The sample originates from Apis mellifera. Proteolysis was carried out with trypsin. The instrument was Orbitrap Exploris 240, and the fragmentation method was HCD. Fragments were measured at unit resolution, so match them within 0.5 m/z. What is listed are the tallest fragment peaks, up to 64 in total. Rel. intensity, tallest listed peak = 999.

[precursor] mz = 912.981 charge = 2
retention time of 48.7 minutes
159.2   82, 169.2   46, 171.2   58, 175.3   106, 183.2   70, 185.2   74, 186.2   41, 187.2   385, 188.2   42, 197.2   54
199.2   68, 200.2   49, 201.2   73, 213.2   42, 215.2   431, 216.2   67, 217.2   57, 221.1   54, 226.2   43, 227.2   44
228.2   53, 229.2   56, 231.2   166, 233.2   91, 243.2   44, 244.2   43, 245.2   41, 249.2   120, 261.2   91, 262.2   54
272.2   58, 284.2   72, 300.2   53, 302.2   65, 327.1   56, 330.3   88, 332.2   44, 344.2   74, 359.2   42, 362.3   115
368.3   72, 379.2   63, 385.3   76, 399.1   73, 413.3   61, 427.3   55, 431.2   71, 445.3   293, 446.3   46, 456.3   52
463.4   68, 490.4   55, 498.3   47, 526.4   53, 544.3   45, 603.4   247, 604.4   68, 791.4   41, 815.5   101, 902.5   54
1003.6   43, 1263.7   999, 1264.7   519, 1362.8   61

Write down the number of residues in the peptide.
It has 16 residues.

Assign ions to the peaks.
y1: 175.3
y3: 385.3
y4: 456.3
y5: 603.4
y7: 815.5
y8: 902.5
y9: 1003.6
y11: 1263.7
y12: 1362.8
b2: 215.2
b3: 362.3
b4: 463.4
y3-NH3: 368.3
b2-H2O: 197.2
b3-H2O: 344.2
b4-H2O: 445.3
b5-H2O: 544.3
a2: 187.2
y5 isotope: 604.4
y11 isotope: 1264.7

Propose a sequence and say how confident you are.
TIFTVPYTSPDFAPLR [high, 99%]

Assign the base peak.
The peak at m/z 1263.7 is the ion y11, which here means the last 11 residues (PYTSPDFAPLR), charge 1+.